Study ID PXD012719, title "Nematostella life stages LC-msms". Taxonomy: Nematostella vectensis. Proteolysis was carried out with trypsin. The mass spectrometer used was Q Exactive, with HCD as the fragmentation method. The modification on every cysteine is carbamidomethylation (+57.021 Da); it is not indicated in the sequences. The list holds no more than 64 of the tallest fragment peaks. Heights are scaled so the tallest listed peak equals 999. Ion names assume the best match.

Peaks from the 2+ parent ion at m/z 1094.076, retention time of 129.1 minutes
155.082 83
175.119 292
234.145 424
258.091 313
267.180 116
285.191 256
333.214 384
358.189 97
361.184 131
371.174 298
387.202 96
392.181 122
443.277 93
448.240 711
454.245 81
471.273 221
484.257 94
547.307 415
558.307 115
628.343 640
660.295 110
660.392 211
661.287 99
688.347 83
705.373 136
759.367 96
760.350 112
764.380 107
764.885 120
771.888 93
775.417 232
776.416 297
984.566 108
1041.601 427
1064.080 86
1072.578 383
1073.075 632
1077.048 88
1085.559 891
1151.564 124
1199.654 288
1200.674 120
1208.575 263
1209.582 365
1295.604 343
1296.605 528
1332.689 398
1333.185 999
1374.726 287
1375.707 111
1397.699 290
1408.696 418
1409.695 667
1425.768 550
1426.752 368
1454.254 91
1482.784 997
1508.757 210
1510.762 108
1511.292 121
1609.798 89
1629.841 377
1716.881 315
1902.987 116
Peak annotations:
234.145  y2
333.214  y3
448.240  y4
547.307  y5
660.392  y6
984.566  y9
1041.601  y10
1199.654  y12
1425.768  y14
1482.784  y15
1629.841  y16
1716.881  y17
1902.987  y18
285.191  b2
471.273  b3
558.307  b4
705.373  b5
764.380  b14(2+)
267.180  b2-H2O
454.245  b3-NH3
688.347  b5-NH3
1510.762  b14-NH3
443.277  a3
1085.559  precursor-NH3(2+)
155.082  GP internal
387.202  IWS internal
764.885  b14(2+) isotope
Match: [Carbamyl]-KIWSFGPEGTGPNLLVDVSK
Confidence: favoured
Other contenders: K[Carbamyl]IWSFGPEGTGPNLLVDVSK - outside chance